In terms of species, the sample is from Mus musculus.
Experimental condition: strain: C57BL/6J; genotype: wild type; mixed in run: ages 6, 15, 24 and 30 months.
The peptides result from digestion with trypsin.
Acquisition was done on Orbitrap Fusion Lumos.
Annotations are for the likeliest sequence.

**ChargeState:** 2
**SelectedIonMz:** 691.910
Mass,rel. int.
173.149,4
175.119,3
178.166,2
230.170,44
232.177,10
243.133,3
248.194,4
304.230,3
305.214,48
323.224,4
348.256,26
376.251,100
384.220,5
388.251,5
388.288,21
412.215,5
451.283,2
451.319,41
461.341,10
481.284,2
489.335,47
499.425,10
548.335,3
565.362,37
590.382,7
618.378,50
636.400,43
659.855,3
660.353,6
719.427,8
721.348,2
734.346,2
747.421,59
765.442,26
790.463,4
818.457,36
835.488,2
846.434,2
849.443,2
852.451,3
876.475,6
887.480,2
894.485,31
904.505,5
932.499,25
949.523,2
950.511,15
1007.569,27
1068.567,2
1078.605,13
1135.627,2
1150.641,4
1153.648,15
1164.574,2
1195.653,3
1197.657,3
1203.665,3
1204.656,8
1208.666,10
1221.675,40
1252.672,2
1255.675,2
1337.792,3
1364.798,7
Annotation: 451.319 -> y1 +K(+304.21); 565.362 -> y2 +N; 636.400 -> y3 +A; 765.442 -> y4 +E; 894.485 -> y5 +E; 1007.569 -> y6 +I; 376.251 -> b1 +(+304.21)-A; 489.335 -> b2 +I; 618.378 -> b3 +E; 747.421 -> b4 +E; 818.457 -> b5 +A; 932.499 -> b6 +N; 548.335 -> y2-17; 876.475 -> y5-18; 348.256 -> a1; 461.341 -> a2; 590.382 -> a3; 719.427 -> a4; 790.463 -> a5; 904.505 -> a6; 243.133 -> internal-IE; 305.214 -> whole tag
Shortlist:
* (+304.21)-AIEEANK(+304.21)	probable, 95%
Modified residues: a TMTpro tag on the N-terminus and a TMTpro tag on K7; Chemical formula: C48[13C]14H105N11[15N]4O19; Neutral mass: 1381.805 Da